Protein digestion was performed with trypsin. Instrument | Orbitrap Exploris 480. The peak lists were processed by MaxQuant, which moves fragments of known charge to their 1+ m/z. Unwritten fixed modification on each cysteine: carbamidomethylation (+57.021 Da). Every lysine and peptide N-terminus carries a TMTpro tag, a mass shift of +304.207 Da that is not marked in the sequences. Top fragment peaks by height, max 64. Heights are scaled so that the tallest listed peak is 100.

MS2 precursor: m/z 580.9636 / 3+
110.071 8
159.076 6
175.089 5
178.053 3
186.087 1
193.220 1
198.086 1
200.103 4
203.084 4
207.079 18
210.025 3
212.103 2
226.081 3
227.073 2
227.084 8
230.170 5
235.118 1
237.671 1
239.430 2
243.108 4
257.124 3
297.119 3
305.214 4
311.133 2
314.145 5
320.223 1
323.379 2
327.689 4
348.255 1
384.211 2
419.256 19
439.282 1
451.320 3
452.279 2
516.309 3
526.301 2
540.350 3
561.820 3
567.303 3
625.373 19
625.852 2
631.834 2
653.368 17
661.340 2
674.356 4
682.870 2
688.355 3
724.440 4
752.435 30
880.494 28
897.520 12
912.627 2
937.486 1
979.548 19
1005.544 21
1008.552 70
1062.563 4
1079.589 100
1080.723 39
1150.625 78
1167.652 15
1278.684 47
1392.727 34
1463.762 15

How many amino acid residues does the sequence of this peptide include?
The peptide has 14 residues.

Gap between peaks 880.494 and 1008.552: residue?
Between the peaks lies a gap of 128.058, matching glutamine (Q), for which the residue mass is 128.059.

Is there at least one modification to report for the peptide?
No, none.

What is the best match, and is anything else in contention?
NPHVQQAAQNAAMG
Reliability: almost certain, 99%

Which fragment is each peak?
207.079 y2; 419.256 b1; 516.309 b2; 653.368 b3; 752.435 b4; 880.494 b5; 1008.552 b6; 1079.589 b7; 1150.625 b8; 1278.684 b9; 1392.727 b10; 1463.762 b11; 1062.563 b7-NH3; 567.303 b8-NH3(2+); 688.355 b10-NH3(2+); 625.373 a3; 724.440 a4; 175.089 int(AM-CO); 186.087 int(NA); 200.103 int(QA); 203.084 int(AM); 235.118 int(PH); 243.108 int(QN); 257.124 int(QQ); 314.145 int(AQN); 661.340 int(PHVQQA); 110.071 Imm-H; 305.214 whole tag

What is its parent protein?
Secretory carrier-associated membrane protein 5 (Scamp5, Q9JKE3), residues 197 to 210.